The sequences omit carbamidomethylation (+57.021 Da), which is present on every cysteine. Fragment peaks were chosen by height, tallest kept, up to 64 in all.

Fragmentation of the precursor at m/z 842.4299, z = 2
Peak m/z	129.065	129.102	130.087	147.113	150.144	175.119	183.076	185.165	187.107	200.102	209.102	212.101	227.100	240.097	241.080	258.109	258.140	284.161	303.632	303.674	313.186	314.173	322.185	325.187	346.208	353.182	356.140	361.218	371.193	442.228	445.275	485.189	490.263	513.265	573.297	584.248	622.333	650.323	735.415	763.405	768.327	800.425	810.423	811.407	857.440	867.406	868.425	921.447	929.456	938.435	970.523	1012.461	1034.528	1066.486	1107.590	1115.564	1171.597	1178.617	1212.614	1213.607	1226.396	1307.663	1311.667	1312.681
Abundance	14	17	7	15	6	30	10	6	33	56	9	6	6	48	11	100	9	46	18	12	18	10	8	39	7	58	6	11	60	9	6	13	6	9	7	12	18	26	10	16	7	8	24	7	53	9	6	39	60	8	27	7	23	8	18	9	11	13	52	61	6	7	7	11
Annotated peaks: 175.119: y1 +R | 361.218: y3 +SV | 490.263: y4 +E | 921.447: y8 | 1034.528: y9 +L | 1171.597: y10 +H | 200.102: b2 +AQ | 313.186: b3 +L | 442.228: b4 +E | 513.265: b5 +A | 650.323: b6 +H | 763.405: b7 +L | 573.297: y5-CH4SO | 800.425: y7-CH4SO | 857.440: y8-CH4SO | 970.523: y9-CH4SO | 1107.590: y10-CH4SO | 1307.663: y12-CH4SO | 183.076: b2-NH3 | 622.333: a6 | 735.415: a7 | 810.423: p-CH4SO++ | 314.173: internal-LEA | 322.185: internal-AHL | 353.182: internal-QLE-H2O | 371.193: internal-QLE
Candidate sequences:
1) AQLEAHLGQVM(ox)ESVR (prob. 0.99)
Error: +2.5 ppm; Intensity explained: 44%; Bond coverage: 9 of 14; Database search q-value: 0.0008; Precursor neutral mass: 1682.845 Da; Stretches of unproven order: A1-Q2, G8-M11, S13-V14

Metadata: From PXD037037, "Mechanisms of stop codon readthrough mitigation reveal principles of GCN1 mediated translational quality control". Species in the dataset: Caenorhabditis elegans and Homo sapiens. Proteins were digested with trypsin. How were the spectra acquired? On Q Exactive HF, using HCD.